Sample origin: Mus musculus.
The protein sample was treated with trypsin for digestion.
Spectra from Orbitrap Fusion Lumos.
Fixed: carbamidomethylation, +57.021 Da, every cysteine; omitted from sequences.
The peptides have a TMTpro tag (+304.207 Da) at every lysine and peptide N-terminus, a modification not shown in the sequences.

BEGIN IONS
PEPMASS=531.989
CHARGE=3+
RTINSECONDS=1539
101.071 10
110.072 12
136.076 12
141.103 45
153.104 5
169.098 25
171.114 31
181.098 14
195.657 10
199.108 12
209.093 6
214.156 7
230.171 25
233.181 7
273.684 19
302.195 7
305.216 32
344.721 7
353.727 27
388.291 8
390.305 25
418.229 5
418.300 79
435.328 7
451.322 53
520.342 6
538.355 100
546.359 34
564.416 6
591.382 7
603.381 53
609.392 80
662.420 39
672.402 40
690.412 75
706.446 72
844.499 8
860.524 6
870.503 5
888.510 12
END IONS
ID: IQGSPTPASK (confident, 99%)
Molecular formula: C58[13C]14H122N14[15N]4O21
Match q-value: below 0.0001
Protein match: Caskin-1 (Caskin1, Q6P9K8)
Measured neutral mass: 1592.945 Da
Fragment annotation: 451.322 y1; 538.355 y2; 609.392 y3; 706.446 y4; 353.727 y4++; 418.300 b1; 546.359 b2; 603.381 b3; 690.412 b4; 888.510 b6; 520.342 y2-H2O; 591.382 y3-H2O; 344.721 y4-H2O++; 672.402 b4-H2O; 870.503 b6-H2O; 390.305 a1; 662.420 a4; 860.524 a6; 141.103 PA-CO internal; 169.098 PA internal; 171.114 PT-CO internal; 181.098 PT-H2O internal; 199.108 PT internal; 101.071 imm Q; 305.216 tag ion